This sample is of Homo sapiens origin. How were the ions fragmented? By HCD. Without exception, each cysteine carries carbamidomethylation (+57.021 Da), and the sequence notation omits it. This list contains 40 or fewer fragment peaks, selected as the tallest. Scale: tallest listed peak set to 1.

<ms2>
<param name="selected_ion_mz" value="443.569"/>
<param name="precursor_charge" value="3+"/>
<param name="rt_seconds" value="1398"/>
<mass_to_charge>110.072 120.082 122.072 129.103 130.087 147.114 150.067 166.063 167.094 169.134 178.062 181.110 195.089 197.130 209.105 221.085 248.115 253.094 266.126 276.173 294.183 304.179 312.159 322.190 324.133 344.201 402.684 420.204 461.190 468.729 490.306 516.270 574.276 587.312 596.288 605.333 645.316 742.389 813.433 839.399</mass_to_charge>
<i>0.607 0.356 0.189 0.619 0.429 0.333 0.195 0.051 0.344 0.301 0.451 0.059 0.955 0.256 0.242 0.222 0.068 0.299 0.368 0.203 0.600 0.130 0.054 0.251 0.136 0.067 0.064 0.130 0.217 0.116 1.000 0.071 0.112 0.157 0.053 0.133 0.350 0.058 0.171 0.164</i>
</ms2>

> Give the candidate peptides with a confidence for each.
#1 GHALHAHDPVFK - 99%

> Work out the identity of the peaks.
y1 = 147.114, y2 = 294.183, y3(2+) = 197.130, y4 = 490.306, y5 = 605.333, y6 = 742.389, y7 = 813.433, b2 = 195.089, b3 = 266.126, b5 = 516.270, b6 = 587.312, b8 = 839.399, b8(2+) = 420.204, b9(2+) = 468.729, y1-18 = 129.103, y1-17 = 130.087, y2-18 = 276.173, b3-18 = 248.115, a2 = 167.094, internal-HA-28 = 181.110, internal-HA = 209.105, internal-HD = 253.094, internal-DPV = 312.159, internal-HAL = 322.190, internal-AHD = 324.133, internal-PVF = 344.201, internal-HAHD = 461.190, imm(H) = 110.072, imm(F) = 120.082

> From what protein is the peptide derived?
Phytanoyl-CoA dioxygenase domain-containing protein 1 (PHYHD1, Q5SRE7), residues 104 to 115.

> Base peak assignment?
You are looking at y4 at m/z 490.306, which corresponds to the last 4 residues (PVFK), charge 1+.